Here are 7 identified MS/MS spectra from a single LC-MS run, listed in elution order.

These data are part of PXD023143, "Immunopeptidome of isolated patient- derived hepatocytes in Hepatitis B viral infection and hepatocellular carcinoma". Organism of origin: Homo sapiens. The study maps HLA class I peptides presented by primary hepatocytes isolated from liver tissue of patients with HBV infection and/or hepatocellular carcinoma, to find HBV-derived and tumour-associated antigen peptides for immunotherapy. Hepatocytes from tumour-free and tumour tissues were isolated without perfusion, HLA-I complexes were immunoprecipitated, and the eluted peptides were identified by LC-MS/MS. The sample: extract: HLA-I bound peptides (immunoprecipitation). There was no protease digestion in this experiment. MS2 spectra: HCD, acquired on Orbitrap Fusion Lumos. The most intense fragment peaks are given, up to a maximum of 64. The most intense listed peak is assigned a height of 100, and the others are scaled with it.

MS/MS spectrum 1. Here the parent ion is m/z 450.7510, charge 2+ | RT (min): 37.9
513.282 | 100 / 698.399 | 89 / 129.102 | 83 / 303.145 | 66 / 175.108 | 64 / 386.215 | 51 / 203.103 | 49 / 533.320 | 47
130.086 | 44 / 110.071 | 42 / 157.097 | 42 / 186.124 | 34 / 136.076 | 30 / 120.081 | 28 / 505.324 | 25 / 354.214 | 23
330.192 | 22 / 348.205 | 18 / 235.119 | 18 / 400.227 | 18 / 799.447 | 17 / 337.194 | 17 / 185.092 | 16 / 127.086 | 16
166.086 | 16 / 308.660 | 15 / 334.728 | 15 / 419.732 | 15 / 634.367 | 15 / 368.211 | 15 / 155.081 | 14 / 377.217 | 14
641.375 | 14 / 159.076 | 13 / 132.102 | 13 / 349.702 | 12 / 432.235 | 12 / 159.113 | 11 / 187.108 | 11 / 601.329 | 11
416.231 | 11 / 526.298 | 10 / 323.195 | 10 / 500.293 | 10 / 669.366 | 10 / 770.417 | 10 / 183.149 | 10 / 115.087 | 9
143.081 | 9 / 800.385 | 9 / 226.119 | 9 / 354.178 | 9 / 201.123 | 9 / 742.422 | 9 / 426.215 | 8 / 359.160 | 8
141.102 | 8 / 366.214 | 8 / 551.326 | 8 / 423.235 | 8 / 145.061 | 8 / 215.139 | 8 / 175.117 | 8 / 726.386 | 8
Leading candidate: TTGKPLHF (confident, 99%)
Monoisotopic mass: 899.4865 Da
Backbone bonds with an ion: 7 of 7
Precursor neutral mass: 899.487 Da
Fragment annotation: 166.09 (y1), 303.15 (y2), 416.23 (y3), 513.28 (y4), 641.38 (y5), 698.40 (y6), 349.70 (y6(2+)), 799.45 (y7), 400.23 (y7(2+)), 203.10 (b2), 368.21 (b7(2+)), 185.09 (b2-H2O), 175.11 (a2), 348.21 (internal PLH), 110.07 (immonium H), 120.08 (immonium F)

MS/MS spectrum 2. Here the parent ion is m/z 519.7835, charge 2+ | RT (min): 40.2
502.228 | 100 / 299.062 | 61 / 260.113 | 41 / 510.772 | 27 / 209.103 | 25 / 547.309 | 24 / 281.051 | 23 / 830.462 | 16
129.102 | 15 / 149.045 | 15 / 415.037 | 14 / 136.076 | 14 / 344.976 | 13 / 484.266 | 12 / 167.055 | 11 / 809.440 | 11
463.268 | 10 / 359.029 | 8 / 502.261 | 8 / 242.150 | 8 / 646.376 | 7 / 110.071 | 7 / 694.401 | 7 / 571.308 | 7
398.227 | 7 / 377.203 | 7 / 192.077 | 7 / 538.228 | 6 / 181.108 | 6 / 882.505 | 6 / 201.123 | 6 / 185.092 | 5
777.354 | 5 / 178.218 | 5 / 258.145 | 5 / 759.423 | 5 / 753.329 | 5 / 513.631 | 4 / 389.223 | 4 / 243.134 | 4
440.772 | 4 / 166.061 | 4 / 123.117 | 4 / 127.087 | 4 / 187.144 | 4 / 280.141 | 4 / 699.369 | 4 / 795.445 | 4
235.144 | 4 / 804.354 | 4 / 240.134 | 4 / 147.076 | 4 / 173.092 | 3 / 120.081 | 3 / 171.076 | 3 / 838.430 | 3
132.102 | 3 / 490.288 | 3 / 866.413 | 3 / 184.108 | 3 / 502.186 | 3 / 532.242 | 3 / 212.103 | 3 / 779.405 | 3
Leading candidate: AHAEEKLQL (confident, 99%)
Monoisotopic mass: 1037.5506 Da
Backbone bonds with an ion: 6 of 8
Precursor neutral mass: 1037.552 Da
Fragment annotation: 132.10 (y1), 759.42 (y6), 830.46 (y7), 484.27 (y8(2+)), 209.10 (b2), 280.14 (b3), 538.23 (b5), 779.41 (b7), 242.15 (y2-H2O), 243.13 (y2-NH3), 181.11 (a2), 110.07 (immonium H)

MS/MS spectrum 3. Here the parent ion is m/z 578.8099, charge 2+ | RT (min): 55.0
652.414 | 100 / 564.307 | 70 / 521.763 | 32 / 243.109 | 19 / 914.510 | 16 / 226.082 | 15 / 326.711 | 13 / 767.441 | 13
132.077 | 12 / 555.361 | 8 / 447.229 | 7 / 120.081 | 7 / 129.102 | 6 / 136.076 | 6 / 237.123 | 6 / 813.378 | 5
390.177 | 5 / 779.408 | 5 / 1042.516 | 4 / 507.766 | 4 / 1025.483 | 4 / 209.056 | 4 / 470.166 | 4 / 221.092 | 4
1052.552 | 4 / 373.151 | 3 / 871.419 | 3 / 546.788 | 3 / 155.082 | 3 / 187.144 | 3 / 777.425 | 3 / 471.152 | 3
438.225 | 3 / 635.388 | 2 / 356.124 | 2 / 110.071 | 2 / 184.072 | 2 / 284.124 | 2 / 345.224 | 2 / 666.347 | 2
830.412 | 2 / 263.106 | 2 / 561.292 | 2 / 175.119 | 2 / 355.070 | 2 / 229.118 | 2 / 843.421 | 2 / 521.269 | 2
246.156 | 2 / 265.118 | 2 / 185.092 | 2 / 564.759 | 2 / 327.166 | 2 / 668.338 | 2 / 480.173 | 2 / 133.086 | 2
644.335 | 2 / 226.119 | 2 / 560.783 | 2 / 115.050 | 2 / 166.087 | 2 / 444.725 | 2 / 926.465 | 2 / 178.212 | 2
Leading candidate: NQFDPPIVAR (confident, 99%)
Monoisotopic mass: 1155.6037 Da
Backbone bonds with an ion: 7 of 9
Precursor neutral mass: 1155.605 Da
Fragment annotation: 175.12 (y1), 246.16 (y2), 345.22 (y3), 555.36 (y5), 652.41 (y6), 326.71 (y6(2+)), 767.44 (y7), 914.51 (y8), 243.11 (b2), 390.18 (b3), 635.39 (y6-NH3), 226.08 (b2-NH3), 373.15 (b3-NH3), 120.08 (immonium F)

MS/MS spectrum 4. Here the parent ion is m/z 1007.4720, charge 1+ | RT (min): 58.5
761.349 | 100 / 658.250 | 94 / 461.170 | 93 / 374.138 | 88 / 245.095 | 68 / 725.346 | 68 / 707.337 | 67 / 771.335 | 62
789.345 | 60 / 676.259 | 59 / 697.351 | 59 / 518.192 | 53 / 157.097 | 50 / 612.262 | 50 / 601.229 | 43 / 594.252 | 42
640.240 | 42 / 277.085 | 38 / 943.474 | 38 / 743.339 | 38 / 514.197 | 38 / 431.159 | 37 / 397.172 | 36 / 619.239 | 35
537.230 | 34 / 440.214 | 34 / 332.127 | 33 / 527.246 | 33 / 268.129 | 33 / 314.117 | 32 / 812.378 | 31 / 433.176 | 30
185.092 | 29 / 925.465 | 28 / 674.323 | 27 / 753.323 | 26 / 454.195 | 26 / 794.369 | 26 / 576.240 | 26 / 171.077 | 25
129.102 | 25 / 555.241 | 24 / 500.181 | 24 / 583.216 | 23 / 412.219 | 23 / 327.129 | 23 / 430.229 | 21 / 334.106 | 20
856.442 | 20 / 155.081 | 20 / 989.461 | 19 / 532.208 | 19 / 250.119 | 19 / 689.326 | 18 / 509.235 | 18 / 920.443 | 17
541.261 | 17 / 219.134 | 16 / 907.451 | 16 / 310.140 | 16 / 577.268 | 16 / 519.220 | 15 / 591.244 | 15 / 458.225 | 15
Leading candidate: SPM(+15.99)EGTGISL (confident, 99%)
Monoisotopic mass: 1006.4641 Da
Backbone bonds with an ion: 8 of 9
Precursor neutral mass: 1006.465 Da
Fragment annotation: 219.13 (y2), 920.44 (y9), 185.09 (b2), 332.13 (b3), 461.17 (b4), 518.19 (b5), 619.24 (b6), 676.26 (b7), 789.35 (b8), 856.44 (y9-CH4SO), 268.13 (b3-CH4SO), 397.17 (b4-CH4SO), 454.20 (b5-CH4SO), 500.18 (b5-H2O), 555.24 (b6-CH4SO), 601.23 (b6-H2O), 612.26 (b7-CH4SO), 658.25 (b7-H2O), 725.35 (b8-CH4SO), 771.34 (b8-H2O), 812.38 (b9-CH4SO), 157.10 (a2), 433.18 (a4), 591.24 (a6), 761.35 (a8), 943.47 (precursor-CH4SO), 989.46 (precursor-H2O), 334.11 (internal M(+15.99)EG), 374.14 (internal PM(+15.99)E), 431.16 (internal PM(+15.99)EG), 532.21 (internal PM(+15.99)EGT)

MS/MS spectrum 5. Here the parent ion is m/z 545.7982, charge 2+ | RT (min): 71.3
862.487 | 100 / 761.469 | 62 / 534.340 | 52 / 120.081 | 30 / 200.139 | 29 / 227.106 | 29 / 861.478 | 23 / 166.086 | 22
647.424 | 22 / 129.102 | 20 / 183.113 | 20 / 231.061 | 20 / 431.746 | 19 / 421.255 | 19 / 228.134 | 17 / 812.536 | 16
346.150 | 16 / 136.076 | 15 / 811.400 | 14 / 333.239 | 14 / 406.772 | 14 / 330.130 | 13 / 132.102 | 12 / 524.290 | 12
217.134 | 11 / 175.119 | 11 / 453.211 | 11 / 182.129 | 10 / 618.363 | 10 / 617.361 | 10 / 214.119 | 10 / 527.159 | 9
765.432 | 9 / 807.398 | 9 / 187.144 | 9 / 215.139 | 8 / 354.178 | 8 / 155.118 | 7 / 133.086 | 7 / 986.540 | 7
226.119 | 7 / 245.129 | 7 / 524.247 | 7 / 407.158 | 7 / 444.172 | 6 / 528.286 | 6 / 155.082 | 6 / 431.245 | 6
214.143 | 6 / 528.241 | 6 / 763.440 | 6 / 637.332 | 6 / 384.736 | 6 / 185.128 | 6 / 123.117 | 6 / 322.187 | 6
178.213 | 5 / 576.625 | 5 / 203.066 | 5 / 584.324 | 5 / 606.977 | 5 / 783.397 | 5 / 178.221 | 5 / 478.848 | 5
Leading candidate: DDVNIIVFR (confident, 99%)
Monoisotopic mass: 1089.5819 Da
Backbone bonds with an ion: 7 of 8
Precursor neutral mass: 1089.582 Da
Fragment annotation: 175.12 (y1), 322.19 (y2), 421.26 (y3), 534.34 (y4), 647.42 (y5), 761.47 (y6), 231.06 (b2), 330.13 (b3), 444.17 (b4), 203.07 (a2), 120.08 (immonium F)

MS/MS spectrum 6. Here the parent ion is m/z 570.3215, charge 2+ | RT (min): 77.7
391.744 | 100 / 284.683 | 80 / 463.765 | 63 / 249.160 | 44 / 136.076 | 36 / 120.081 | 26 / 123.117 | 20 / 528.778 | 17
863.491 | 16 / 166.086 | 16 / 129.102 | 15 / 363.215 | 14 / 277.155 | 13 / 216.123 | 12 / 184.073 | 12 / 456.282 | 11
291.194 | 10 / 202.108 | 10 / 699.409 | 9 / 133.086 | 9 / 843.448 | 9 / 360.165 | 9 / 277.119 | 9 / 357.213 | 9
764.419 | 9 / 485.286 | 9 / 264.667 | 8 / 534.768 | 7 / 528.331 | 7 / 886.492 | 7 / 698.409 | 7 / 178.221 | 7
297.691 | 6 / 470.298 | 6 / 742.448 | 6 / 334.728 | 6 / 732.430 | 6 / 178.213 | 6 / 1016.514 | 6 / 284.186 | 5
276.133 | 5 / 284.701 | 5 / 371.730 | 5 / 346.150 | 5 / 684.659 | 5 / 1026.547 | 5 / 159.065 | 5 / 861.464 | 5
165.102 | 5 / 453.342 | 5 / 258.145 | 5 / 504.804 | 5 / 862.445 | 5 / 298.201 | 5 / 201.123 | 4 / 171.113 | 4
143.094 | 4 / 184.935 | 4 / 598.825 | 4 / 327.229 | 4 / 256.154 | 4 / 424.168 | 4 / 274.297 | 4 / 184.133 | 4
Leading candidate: LYVEKVLEF (confident, 99%)
Monoisotopic mass: 1138.6274 Da
Backbone bonds with an ion: 5 of 8
Precursor neutral mass: 1138.628 Da
Fragment annotation: 166.09 (y1), 764.42 (y6), 863.49 (y7), 1026.55 (y8), 277.16 (b2), 732.43 (b6), 277.12 (y2-H2O), 249.16 (a2), 357.21 (internal VEK), 456.28 (internal VEKV), 470.30 (internal EKVL), 120.08 (immonium F), 136.08 (immonium Y)

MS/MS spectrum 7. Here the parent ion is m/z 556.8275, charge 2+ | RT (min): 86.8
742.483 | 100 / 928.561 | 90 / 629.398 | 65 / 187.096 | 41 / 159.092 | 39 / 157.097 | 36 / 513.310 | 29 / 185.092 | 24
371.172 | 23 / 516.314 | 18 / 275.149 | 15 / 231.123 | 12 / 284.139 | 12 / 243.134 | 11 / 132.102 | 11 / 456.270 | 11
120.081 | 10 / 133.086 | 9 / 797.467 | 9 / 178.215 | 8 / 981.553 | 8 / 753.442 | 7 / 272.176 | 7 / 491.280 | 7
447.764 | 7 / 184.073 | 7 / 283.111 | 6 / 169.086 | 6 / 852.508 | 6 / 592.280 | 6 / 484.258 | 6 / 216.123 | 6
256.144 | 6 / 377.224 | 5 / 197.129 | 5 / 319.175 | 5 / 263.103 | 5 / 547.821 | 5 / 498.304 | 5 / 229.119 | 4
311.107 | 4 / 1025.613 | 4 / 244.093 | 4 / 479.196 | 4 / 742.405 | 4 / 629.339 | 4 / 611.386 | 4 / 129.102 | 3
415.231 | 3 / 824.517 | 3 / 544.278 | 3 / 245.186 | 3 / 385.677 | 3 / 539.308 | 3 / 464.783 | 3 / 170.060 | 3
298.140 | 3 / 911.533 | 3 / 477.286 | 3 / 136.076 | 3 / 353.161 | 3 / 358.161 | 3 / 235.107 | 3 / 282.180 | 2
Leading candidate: SPWLLRVEL (confident, 99%)
Monoisotopic mass: 1111.6390 Da
Backbone bonds with an ion: 8 of 8
Precursor neutral mass: 1111.640 Da
Fragment annotation: 132.10 (y1), 516.31 (y4), 629.40 (y5), 742.48 (y6), 928.56 (y7), 464.78 (y7(2+)), 1025.61 (y8), 513.31 (y8(2+)), 185.09 (b2), 371.17 (b3), 484.26 (b4), 753.44 (b6), 377.22 (b6(2+)), 852.51 (b7), 981.55 (b8), 491.28 (b8(2+)), 243.13 (y2-H2O), 498.30 (y4-H2O), 611.39 (y5-H2O), 911.53 (y7-NH3), 456.27 (y7-NH3(2+)), 353.16 (b3-H2O), 157.10 (a2), 824.52 (a7), 547.82 (precursor-H2O(2+)), 229.12 (internal VE), 256.14 (internal PW-CO), 284.14 (internal PW), 159.09 (immonium W)